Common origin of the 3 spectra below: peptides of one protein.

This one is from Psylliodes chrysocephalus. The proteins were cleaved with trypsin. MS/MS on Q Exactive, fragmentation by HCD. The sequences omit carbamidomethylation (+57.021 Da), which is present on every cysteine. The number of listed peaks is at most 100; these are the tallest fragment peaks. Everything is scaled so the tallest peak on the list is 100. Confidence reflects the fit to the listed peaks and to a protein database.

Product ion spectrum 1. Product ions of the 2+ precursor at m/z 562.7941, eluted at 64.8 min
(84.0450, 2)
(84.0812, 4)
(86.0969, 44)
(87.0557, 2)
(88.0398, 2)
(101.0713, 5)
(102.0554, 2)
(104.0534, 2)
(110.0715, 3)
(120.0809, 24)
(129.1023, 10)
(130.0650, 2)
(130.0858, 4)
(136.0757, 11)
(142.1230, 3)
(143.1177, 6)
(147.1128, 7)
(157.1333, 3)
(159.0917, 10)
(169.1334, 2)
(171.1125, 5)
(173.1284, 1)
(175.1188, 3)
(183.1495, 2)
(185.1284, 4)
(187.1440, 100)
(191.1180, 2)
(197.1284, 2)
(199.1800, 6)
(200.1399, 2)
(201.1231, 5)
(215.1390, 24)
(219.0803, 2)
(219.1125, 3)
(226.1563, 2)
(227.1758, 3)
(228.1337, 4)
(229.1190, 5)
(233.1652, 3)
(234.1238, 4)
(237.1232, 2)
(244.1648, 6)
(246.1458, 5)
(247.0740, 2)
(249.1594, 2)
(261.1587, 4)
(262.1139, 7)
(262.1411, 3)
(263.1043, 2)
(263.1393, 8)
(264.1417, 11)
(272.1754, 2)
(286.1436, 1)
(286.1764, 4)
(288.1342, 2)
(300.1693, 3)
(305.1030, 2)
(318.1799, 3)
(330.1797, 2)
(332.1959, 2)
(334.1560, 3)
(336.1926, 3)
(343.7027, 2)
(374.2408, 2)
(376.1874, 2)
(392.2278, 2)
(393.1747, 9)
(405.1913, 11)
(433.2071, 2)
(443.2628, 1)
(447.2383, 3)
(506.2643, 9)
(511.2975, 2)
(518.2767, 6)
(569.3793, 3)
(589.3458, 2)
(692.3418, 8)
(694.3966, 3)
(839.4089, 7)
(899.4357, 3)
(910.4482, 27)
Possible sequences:
  TIAFWLMDK [high]
Peaks accounted for:
K-17 immonium: 84.08
L/I immonium: 86.10
D immonium: 88.04
M immonium: 104.05
F immonium: 120.08
y1-18: 129.10
y1-17: 130.09
y1: 147.11
int. IA-28: 157.13
W immonium: 159.09
int. IA: 185.13
a2: 187.14
int. AF-28: 191.12
b2-18: 197.13
b2: 215.14
int. MD-28: 219.08
int. AF: 219.11
int. MD: 247.07
y2: 262.14
int. WL-28: 272.18
b3: 286.18
int. WL: 300.17
int. IAF: 332.20
int. FW: 334.16
int. AFW: 405.19
int. FWL: 447.24
y4: 506.26
int. IAFW: 518.28
y5: 692.34
y6: 839.41
y7: 910.45

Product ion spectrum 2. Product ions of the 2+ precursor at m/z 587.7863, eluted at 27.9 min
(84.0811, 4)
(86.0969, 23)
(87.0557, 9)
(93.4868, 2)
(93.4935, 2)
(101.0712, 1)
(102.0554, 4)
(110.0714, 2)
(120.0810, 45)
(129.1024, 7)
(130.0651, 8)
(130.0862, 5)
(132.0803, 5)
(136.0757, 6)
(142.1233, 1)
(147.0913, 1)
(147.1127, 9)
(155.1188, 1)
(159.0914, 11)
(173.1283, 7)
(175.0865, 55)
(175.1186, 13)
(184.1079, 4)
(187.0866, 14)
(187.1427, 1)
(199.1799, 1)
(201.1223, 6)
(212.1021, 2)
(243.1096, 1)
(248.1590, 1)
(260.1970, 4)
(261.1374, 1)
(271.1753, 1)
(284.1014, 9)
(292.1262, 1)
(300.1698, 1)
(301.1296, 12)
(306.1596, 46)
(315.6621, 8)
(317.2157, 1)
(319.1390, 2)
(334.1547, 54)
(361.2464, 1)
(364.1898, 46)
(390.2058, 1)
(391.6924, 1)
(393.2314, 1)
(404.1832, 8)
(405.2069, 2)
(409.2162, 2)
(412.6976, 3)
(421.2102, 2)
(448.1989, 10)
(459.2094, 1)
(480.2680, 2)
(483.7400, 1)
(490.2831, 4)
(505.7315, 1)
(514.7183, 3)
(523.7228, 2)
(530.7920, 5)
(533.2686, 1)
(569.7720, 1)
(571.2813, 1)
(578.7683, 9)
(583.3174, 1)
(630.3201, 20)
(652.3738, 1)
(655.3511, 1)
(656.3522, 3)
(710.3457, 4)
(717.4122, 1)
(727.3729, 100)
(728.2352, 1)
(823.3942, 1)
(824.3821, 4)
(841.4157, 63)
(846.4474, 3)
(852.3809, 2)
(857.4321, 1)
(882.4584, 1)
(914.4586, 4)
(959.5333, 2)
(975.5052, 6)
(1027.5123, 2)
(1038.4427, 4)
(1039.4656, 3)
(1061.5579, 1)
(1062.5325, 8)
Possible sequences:
  FWNPPQTER [high]
Peaks accounted for:
N immonium: 87.06
Q immonium: 101.07
E immonium: 102.06
F immonium: 120.08
W immonium: 159.09
y1: 175.12
int. NP-28: 184.11
int. NP: 212.10
int. WN: 301.13
a2: 306.16
y5^2+: 315.66
b2: 334.15
y6^2+: 364.19
y3: 405.21
y7-17^2+: 412.70
y7^2+: 421.21
b3: 448.20
y8-17^2+: 505.73
y4: 533.27
y5: 630.32
y6-17: 710.35
y6: 727.37
y7-17: 824.38
y7: 841.42

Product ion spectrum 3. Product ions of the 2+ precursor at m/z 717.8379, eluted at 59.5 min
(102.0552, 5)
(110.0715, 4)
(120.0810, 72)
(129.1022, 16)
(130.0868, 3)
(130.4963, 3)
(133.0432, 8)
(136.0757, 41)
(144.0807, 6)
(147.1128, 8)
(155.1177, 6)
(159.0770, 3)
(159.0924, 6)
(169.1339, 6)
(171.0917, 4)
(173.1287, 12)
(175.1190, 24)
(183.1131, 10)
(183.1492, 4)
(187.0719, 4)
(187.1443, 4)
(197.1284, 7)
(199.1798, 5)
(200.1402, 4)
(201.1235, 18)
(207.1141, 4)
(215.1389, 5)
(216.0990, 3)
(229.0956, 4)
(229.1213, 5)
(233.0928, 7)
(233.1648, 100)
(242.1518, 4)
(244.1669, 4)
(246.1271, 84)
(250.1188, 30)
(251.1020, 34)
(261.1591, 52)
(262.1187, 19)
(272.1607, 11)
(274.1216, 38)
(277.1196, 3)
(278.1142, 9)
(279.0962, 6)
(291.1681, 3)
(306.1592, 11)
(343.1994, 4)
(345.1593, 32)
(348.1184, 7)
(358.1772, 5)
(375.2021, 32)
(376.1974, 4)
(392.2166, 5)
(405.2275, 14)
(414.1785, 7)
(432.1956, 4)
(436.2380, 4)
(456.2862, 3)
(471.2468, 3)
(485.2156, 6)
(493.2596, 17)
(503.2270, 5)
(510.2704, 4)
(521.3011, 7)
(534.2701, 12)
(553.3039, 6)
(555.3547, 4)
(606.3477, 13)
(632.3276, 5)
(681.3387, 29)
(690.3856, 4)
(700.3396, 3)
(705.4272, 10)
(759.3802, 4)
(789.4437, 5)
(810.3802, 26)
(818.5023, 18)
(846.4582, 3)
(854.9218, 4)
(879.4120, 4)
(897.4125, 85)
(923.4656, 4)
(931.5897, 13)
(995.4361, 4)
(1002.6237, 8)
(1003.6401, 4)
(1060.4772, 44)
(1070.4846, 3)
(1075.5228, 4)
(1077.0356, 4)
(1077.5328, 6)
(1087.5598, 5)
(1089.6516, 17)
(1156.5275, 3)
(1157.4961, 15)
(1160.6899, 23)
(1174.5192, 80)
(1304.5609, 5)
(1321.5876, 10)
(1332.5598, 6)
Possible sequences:
  LFNYSEFEVMR [high]
Peaks accounted for:
E immonium: 102.06
F immonium: 120.08
Y immonium: 136.08
y1: 175.12
int. YS-18: 233.09
a2: 233.16
int. NY-28: 250.12
int. YS: 251.10
b2: 261.16
int. FN: 262.12
int. EF: 277.12
int. NY: 278.11
y2: 306.16
b3-17: 358.18
b3: 375.20
y3: 405.23
y4: 534.27
y5: 681.34
y6: 810.38
y7: 897.41
y8: 1060.48
y9-17: 1157.50
y9: 1174.52
y10-17: 1304.56
y10: 1321.59

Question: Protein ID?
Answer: 1,4-alpha-glucan branching enzyme (PSYICH_LOCUS12677, A0A9P0GJT3).

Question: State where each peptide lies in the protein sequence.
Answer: FWNPPQTER (169-177), LFNYSEFEVMR (320-330), TIAFWLMDK (483-491).

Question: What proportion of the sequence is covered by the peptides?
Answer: The protein has 692 residues and they cover 29 of them (4%).